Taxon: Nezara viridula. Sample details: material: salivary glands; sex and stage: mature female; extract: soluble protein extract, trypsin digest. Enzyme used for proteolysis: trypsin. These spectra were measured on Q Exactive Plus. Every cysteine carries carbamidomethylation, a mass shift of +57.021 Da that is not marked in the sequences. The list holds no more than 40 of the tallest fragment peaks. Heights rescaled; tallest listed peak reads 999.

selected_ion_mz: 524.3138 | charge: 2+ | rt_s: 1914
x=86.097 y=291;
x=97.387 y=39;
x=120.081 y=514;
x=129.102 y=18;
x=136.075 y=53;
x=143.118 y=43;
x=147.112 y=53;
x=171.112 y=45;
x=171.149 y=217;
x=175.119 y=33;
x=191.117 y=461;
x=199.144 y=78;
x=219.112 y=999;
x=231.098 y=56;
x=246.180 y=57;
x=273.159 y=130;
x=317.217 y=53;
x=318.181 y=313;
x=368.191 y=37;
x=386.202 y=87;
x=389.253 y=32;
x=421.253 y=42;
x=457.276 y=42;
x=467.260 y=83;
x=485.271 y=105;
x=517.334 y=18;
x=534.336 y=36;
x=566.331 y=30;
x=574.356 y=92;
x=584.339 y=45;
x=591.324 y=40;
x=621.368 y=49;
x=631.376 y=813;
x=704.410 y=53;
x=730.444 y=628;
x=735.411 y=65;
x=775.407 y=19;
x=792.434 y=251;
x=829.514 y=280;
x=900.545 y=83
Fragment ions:
147.112: y1
246.180: y2
317.217: y3
517.334: y5
574.356: y6
631.376: y7
730.444: y8
829.514: y9
900.545: y10
219.112: b2
318.181: b3
129.102: y1-H2O
191.117: a2
143.118: int(AV-CO)
171.112: int(AV)
171.149: int(VV-CO)
199.144: int(VV)
86.097: L/I immonium
120.081: F immonium
Shortlist:
1. FAVVGGSLAVK | near certain
Calculated monoisotopic mass: 1046.6124 Da
Error: +0.6 ppm
Bonds covered: 9 of 10
Protein: Translocon-associated protein subunit beta (NEZAVI_LOCUS15400, A0A9P0MUL6)
Protein's organism: Nezara viridula
Measured neutral mass: 1046.613 Da
Stretches of unproven order: S7-L8